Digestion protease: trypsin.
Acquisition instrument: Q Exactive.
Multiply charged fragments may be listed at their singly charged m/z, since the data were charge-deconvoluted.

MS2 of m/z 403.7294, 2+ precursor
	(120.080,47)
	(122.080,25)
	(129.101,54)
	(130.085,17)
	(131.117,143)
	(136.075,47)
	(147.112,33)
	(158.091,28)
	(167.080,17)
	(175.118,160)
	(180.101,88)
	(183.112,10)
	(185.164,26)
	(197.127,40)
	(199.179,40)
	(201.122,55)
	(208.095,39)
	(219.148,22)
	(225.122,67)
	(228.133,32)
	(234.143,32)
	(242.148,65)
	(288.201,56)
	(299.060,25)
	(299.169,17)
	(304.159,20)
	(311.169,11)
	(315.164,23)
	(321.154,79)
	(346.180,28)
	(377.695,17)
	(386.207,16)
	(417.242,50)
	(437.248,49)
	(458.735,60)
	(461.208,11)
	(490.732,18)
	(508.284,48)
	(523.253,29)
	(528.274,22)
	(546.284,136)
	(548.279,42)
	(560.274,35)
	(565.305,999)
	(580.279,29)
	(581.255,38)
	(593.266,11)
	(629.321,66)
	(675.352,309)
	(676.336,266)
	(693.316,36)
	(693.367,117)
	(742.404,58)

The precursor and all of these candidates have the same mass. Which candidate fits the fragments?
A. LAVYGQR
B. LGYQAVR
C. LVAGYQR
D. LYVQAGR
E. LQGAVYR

Candidate E, LQGAVYR. Totals of matched b and y ions: 3 for A, 2 for B, 3 for C, 2 for D and 7 for E.

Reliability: confident
Fragment annotation: y5 (565.305) | y6-NH3 (676.336) | y1 (175.118) | y6 (693.367) | y2-NH3 (321.154) | b2-NH3 (225.122) | b2 (242.148) | y3 (437.248) | y4 (508.284) | immonium Y (136.075) | y5-NH3 (548.279) | int GAV (228.133) | y1-NH3 (158.091) | b3 (299.169)